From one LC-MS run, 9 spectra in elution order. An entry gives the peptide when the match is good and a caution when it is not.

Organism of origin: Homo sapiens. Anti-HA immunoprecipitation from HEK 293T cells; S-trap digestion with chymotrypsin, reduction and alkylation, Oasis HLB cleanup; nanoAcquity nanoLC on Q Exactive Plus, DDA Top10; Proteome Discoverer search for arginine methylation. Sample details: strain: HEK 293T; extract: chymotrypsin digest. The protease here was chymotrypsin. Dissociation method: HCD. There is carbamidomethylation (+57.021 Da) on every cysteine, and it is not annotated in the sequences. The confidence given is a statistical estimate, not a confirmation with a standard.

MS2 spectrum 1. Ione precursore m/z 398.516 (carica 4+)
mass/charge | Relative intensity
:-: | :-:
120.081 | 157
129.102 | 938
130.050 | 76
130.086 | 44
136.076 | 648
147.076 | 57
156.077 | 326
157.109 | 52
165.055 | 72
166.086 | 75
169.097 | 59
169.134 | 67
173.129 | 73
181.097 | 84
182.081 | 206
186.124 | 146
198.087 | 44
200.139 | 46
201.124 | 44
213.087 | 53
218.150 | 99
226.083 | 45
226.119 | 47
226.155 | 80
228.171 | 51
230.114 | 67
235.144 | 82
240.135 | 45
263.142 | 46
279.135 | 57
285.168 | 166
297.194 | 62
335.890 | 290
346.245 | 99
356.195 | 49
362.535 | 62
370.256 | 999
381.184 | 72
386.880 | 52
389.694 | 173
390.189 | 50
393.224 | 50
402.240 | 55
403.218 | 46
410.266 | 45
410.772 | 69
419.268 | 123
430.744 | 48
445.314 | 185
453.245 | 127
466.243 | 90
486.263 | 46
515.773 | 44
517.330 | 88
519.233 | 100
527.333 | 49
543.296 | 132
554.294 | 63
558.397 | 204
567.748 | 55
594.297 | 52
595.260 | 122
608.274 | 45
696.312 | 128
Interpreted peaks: y2 +AK (218.15) | y3 +K (346.25) | y4 +V (445.31) | y5 +I (558.40) | b2 +GK (186.12) | b8^2 (419.27) | b10^2 +PV (517.33) | y1-H2O (129.10) | y1-NH3 (130.09) | y2-H2O (200.14) | y2-NH3 (201.12) | b2-NH3 (169.10) | b3-NH3 (226.12) | b8-H2O^2 (410.27)
Best match: GKGKLPKQPVIVKAK, 90%

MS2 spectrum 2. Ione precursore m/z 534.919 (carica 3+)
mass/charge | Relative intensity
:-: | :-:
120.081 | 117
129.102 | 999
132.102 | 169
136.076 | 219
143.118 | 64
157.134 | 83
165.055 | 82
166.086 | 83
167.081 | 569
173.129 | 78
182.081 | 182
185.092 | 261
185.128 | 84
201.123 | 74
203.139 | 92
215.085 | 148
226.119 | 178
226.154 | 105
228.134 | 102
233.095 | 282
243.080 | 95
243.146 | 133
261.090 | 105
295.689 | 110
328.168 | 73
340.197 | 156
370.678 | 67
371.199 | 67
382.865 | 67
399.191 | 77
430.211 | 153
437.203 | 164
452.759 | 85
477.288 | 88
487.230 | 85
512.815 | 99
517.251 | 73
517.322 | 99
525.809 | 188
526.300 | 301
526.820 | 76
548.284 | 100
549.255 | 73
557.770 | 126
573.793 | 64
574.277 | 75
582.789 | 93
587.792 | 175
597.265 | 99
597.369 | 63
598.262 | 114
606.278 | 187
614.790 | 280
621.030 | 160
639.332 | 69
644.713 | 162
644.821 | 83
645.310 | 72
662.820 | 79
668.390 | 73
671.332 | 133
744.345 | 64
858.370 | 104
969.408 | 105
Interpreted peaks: y1 +L (132.10) | y2 +A (203.14) | y3 +H (340.20) | y4 +M[Oxidation] (487.23) | y7 +NEQ (858.37) | y9^2 +KQ (557.77) | y10^2 +N (614.79) | y11^2 +I (671.33) | b2 +EM (261.09) | y2-H2O (185.13) | y5-NH3 (598.26) | y8-NH3 (969.41) | y10-CH4SO^2 (582.79) | y10-NH3^2 (606.28) | y11-CH4SO^2 (639.33) | y11-NH3^2 (662.82) | b2-H2O (243.08) | b9-H2O^2 (549.26) | a2 (233.10)
Best match: EMINKQNEQM[Oxidation]HAL isolated at M+1, 99%

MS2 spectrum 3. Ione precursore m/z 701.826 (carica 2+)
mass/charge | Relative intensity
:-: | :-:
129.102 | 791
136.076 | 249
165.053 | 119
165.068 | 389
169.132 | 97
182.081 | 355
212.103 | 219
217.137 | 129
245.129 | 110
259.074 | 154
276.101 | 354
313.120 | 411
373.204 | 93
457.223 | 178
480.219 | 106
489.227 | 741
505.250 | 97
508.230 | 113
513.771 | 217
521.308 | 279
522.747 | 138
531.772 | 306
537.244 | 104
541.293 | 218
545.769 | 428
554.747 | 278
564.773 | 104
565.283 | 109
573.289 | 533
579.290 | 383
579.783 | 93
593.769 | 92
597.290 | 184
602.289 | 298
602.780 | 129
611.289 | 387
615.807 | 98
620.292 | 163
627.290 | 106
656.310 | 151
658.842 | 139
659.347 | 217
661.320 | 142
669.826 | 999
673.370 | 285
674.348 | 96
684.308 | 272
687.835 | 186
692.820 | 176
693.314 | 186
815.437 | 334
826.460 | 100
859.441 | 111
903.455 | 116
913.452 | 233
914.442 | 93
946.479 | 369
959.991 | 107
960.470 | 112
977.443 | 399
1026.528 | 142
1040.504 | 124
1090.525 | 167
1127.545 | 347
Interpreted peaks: y1 +Y (182.08) | y2 +M (313.12) | y9 (1040.50) | y10 +S (1127.55) | b2 +M[Oxidation]Q (276.10) | b9 (977.44) | b9^2 (489.23) | b10 +I (1090.53) | b10^2 (545.77) | b11^2 +M (611.29) | b2-CH4SO (212.10) | b2-NH3 (259.07) | b9-CH4SO (913.45) | b9-H2O^2 (480.22) | b10-CH4SO (1026.53) | b11-H2O^2 (602.29) | b11-NH3^2 (602.78) | precursor-CH4SO^2 (669.83) | precursor-H2O^2 (692.82) | precursor-NH3^2 (693.31) | Imm-Y (136.08)
Best match: M[Oxidation]QSGRKGTDIMY, 90%

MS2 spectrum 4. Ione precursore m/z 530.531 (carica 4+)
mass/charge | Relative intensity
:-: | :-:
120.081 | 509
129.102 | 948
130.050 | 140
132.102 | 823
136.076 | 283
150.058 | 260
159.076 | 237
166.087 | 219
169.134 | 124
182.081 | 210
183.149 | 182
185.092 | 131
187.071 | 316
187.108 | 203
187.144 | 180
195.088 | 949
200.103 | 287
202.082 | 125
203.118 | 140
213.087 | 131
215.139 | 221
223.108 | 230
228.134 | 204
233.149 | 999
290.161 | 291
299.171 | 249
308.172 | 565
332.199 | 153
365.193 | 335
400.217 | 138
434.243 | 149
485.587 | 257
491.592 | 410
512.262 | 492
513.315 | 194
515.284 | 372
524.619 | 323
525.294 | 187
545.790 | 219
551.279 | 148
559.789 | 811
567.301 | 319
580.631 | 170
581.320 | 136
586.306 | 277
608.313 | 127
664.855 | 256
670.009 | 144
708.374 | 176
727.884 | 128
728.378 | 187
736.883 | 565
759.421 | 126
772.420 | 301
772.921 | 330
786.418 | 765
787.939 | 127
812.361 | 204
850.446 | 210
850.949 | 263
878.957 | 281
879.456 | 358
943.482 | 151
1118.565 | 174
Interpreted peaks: y1 +L (132.10) | y2 +T (233.15) | b11 (1118.57) | b11^2 (559.79) | b12^2 +P (608.31) | b13^2 +L (664.86) | b14^2 +S (708.37) | b15^2 +G (736.88) | b15^3 (491.59) | b16^2 +V (786.42) | b16^3 (524.62) | b17^2 +Q (850.45) | b17^3 (567.30) | b18^2 +G (878.96) | b18^3 (586.31) | b19^2 +E (943.48) | y2-H2O (215.14) | b4-NH3^2 (185.09) | b11-NH3^2 (551.28) | b15-H2O^2 (727.88) | b15-NH3^2 (728.38) | b17^2 iso1 (850.95) | b18^2 iso1 (879.46)
Best match: KAEGPGRGVEHPLSGVQGETL isolated at M+1, 99%

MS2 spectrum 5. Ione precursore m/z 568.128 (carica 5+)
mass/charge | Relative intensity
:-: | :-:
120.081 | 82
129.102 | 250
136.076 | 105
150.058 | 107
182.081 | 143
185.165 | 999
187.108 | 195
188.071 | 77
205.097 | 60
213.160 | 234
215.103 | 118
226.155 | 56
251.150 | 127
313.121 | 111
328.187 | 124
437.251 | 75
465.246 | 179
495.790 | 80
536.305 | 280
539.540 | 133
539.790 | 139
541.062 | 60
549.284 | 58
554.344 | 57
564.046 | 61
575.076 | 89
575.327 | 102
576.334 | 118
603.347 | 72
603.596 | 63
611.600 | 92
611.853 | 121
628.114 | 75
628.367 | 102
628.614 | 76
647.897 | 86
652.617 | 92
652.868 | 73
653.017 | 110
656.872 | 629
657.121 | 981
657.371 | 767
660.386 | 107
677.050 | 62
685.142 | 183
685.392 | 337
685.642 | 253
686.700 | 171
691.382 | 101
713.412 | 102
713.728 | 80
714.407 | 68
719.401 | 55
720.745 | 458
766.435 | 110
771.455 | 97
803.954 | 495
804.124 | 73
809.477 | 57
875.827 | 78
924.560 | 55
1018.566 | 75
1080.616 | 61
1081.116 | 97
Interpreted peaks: y1 +Y (182.08) | y2 +M (313.12) | y9^2 (576.33) | y11^2 +TE (691.38) | y13^2 +PK (803.95) | y13^3 (536.31) | y19^2 (1080.62) | y19^3 (720.75) | y20^3 +H (766.44) | y21^3 +L (804.12) | b2 +VI (213.16) | b3 +D (328.19) | a2 (185.17) | DVLH internal (465.25) | Imm-Y (136.08) | y19^2 iso1 (1081.12)
Best match: VIDVLHPGKATVPKTEIREKLAKMY, 90%

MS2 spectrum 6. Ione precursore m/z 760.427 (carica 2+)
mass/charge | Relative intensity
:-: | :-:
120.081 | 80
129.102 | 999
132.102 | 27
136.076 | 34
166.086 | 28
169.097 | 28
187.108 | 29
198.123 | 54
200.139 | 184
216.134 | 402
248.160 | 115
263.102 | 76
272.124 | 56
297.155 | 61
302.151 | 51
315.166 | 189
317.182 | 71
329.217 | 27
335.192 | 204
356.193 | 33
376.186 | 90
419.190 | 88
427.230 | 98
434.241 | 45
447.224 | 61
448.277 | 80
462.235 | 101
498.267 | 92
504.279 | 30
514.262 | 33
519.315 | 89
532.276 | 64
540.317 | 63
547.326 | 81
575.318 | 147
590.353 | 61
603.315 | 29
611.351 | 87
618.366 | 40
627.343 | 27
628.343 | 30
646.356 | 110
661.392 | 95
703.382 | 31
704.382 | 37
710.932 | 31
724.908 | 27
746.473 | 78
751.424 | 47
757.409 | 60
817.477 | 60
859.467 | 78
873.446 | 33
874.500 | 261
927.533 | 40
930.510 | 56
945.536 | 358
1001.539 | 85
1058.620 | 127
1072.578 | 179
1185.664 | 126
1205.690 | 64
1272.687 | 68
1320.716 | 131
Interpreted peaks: y2 +KT (248.16) | y3 +S (335.19) | y4 +I (448.28) | y5 +A (519.32) | y6 +A (590.35) | y7 +A (661.39) | y9 +GV (817.48) | y10 +G (874.50) | y11 +A (945.54) | y12 +L (1058.62) | y13 +F (1205.69) | y14 +D (1320.72) | y15^2 +K (724.91) | b2 +AK (200.14) | b3 +D (315.17) | b4 +F (462.24) | b5 +L (575.32) | b6 +A (646.36) | b7 +G (703.38) | b9 +GV (859.47) | b10 +A (930.51) | b11 +A (1001.54) | b12 +A (1072.58) | b13 +I (1185.66) | b14 +S (1272.69) | y3-H2O (317.18) | y11-H2O (927.53) | b3-H2O (297.16) | b6-H2O (628.34) | a4 (434.24) | a5 (547.33) | precursor-H2O^2 (751.42) | SK-H2O internal (198.12) | SK internal (216.13) | DF internal (263.10) | ISK internal (329.22) | DFL internal (376.19) | DFLA internal (447.22) | KDFL internal (504.28) | Imm-F (120.08)
Best match: AKDFLAGGVAAAISKT, 99%

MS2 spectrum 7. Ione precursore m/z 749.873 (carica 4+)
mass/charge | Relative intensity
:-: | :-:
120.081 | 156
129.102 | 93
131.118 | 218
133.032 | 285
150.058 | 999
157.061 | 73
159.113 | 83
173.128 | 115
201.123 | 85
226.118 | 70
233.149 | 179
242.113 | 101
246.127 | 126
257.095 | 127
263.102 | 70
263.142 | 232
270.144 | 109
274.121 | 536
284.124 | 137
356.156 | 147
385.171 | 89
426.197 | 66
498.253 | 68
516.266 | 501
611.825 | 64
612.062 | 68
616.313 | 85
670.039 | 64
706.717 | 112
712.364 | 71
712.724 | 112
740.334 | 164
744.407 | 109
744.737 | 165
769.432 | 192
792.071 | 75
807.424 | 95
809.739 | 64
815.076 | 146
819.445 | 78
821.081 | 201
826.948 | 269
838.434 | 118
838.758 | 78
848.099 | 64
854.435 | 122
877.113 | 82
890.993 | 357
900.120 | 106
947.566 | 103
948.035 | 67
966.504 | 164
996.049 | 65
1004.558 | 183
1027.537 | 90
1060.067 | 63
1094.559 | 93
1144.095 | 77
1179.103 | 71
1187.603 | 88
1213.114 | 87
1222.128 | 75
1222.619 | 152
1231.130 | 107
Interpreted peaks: y1 +M (150.06) | y2 +I (263.14) | b2 +IC (274.12) | b20^2 (1187.60) | b20^3 (792.07) | b21^3 +S (821.08) | a2 (246.13) | Imm-F (120.08)
Best match: ICSQEESIKPKNIVEKIDFDSVSSIM, 60%

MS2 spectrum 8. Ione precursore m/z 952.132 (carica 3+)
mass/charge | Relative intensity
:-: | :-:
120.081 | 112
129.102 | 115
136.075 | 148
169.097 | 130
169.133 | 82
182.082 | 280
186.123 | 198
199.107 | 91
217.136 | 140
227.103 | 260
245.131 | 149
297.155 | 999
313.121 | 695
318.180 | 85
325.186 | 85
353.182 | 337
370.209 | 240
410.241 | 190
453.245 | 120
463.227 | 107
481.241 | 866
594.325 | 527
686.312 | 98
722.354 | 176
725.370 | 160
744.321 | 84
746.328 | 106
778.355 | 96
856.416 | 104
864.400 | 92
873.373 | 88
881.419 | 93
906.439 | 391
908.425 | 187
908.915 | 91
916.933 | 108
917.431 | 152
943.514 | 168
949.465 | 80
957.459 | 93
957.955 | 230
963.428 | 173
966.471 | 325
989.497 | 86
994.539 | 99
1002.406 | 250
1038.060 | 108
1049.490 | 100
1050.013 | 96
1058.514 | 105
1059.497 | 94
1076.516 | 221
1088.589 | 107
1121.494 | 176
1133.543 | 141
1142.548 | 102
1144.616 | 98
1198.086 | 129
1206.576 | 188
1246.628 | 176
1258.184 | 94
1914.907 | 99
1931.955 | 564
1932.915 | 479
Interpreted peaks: y1 +Y (182.08) | b7 (778.36) | b9 +GQ (963.43) | b10 +L (1076.52) | b11 +G (1133.54) | b12 +L (1246.63) | b17^2 (881.42) | b18^2 +A (916.93) | b19 +V (1931.96) | b19^2 (966.47) | b21^2 +PS (1058.51) | b23^2 +PA (1142.55) | b24^2 +Q (1206.58) | b10-NH3 (1059.50) | b18-NH3^2 (908.43) | b19-NH3 (1914.91) | b19-H2O^2 (957.46) | b19-NH3^2 (957.96) | b21-H2O^2 (1049.49) | b21-NH3^2 (1050.01) | b24-NH3^2 (1198.09) | PAQ internal (297.16) | PSPA internal (353.18) | PAQI internal (410.24) | PSPAQ internal (481.24) | PSPAQI internal (594.33) | Imm-F (120.08) | Imm-Y (136.08) | b18^2 iso1 (917.43)
Best match: AFGENKMGQLGLGNQTDAVPSPAQIM[Oxidation]Y isolated at M+1, 50% or AFGENKMGQLGLGNQTDAVP[Oxidation]SPAQIMY isolated at M+1, 35%
The site of the modification is ambiguous.

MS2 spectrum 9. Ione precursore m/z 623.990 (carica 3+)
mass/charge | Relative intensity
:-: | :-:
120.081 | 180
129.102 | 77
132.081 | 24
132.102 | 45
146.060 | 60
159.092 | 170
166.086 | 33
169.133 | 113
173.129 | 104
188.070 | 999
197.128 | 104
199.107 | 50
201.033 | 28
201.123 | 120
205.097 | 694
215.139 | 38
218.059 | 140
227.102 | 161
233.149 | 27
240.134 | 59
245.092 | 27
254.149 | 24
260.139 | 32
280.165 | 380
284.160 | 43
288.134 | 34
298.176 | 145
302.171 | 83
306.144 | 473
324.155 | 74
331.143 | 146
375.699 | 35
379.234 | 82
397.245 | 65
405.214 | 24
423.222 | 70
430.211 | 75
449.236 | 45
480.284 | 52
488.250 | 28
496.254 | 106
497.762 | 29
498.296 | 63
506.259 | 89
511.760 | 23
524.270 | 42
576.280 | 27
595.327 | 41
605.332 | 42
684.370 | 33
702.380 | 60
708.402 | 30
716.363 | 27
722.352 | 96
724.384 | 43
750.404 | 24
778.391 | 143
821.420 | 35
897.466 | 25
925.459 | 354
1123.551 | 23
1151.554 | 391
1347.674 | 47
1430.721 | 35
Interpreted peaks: y1 +W (205.10) | y2 +T (306.14) | b2 +GC (218.06) | b3 +L (331.14) | b4 +V (430.21) | b7 +KGY (778.39) | b8 +F (925.46) | b9^2 +P (511.76) | b10 +E (1151.55) | b10^2 (576.28) | b12 +PV (1347.67) | y2-H2O (288.13) | b13-H2O (1430.72) | a8 (897.47) | PV-CO internal (169.13) | VT-CO internal (173.13) | PV internal (197.13) | PE-CO internal (199.11) | VT internal (201.12) | TL internal (215.14) | PE internal (227.10) | PVT-H2O internal (280.17) | PVT internal (298.18) | PEP internal (324.16) | PEPV internal (423.22) | KGYF internal (496.25) | PEPVT internal (524.27) | Imm-F (120.08) | Imm-W (159.09)
Best match: GCLVKGYFPEPVTLTW isolated at M+3, 99%